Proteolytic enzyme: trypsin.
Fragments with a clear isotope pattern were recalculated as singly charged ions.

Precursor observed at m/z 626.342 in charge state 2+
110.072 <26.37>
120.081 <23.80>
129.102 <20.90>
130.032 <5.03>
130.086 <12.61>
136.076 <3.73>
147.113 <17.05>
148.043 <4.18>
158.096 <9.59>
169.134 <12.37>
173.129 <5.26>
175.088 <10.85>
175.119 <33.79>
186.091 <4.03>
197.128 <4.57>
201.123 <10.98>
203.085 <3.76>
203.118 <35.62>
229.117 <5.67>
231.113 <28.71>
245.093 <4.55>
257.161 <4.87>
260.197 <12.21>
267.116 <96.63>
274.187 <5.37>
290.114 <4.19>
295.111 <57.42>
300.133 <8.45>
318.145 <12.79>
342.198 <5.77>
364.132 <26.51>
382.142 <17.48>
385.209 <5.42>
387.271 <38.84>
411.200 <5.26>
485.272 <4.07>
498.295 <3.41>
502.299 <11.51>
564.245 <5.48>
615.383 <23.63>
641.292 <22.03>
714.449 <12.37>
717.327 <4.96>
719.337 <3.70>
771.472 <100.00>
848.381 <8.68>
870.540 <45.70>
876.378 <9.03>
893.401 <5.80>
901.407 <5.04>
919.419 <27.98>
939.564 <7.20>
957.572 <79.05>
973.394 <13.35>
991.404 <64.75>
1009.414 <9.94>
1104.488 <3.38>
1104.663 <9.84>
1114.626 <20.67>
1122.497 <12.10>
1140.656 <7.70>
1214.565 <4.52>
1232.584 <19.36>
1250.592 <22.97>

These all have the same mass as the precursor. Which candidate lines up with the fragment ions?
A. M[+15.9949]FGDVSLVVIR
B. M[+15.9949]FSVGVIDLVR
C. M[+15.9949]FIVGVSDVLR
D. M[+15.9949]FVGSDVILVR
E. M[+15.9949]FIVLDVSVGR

B
b and y ions matched: 5 for A, 11 for B, 6 for C, 7 for D and 4 for E.

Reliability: confident, 99%
What each peak is: F immonium (120.081) | y(1) (175.119) | internal-ID-28 (201.123) | internal-ID (229.117) | b(2)-64 (231.113) | y(2)-17 (257.161) | a(2) (267.116) | y(2) (274.187) | b(2) (295.111) | b(3)-64 (318.145) | b(3)-18 (364.132) | b(3) (382.142) | internal-GVID (385.209) | y(3) (387.271) | y(4)-17 (485.272) | y(4) (502.299) | y(5) (615.383) | y(6) (714.449) | y(7) (771.472) | y(8) (870.540) | y(9)-18 (939.564) | y(9) (957.572)